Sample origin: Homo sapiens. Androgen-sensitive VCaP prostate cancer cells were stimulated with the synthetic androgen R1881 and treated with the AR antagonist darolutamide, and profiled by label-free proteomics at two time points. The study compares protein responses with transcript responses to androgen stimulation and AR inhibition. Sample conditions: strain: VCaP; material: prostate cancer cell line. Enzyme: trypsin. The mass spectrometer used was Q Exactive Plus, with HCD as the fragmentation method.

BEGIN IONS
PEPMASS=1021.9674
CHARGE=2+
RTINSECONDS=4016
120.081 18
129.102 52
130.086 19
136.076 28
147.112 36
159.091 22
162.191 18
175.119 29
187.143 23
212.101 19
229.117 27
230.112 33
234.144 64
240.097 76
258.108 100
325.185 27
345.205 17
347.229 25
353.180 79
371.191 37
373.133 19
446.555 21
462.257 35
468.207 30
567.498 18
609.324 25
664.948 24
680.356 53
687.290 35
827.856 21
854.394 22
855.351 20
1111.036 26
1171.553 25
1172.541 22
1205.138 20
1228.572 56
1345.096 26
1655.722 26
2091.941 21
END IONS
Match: [+27.9949]-QTIDNSQGAYQEAFDISK (high)
PTMs: formylation on the N-terminus | Theoretical neutral mass: 2041.9229 Da | Share of listed intensity explained: 71% | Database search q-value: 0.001 | Protein match: 14-3-3 protein theta (YWHAQ, P27348) | Taxon: Homo sapiens | Precursor neutral mass: 2041.920 Da
Annotated peaks: 120.081 imm. F, 129.102 y1-H2O, 130.086 y1-NH3, 136.076 imm. Y, 147.112 y1, 229.117 int ID, 230.112 a2, 234.144 y2, 240.097 b2-H2O, 258.108 b2, 347.229 y3, 353.180 b3-H2O, 371.191 b3, 462.257 y4, 468.207 b4-H2O, 609.324 y5, 680.356 y6, 687.290 b6, 827.856 y15-H2O++, 855.351 b8-NH3, 1171.553 y10, 1228.572 y11, 1655.722 y15-NH3